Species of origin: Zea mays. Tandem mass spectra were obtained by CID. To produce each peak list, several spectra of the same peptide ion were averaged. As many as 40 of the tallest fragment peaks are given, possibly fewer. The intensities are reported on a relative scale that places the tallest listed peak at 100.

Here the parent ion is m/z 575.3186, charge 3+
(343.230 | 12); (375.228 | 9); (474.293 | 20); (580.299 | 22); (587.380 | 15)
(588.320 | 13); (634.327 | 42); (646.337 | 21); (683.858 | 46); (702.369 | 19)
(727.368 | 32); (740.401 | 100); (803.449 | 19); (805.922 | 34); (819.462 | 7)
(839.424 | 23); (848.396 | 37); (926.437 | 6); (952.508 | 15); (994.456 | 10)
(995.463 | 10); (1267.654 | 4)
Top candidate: LMLVSDILHNSSAPVK, high
Modifications: none
Chemical formula: C76H130N20O23S
Calculated monoisotopic mass: 1722.9338 Da
Matched intensity: 57%
Backbone bonds with an ion: 8 of 15
Peak annotations: 343.230 -> y3 | 634.327 -> y12++ | 683.858 -> y13++ | 702.369 -> y7 | 740.401 -> y14++ | 805.922 -> y15++ | 839.424 -> y8 | 952.508 -> y9 | 1267.654 -> y12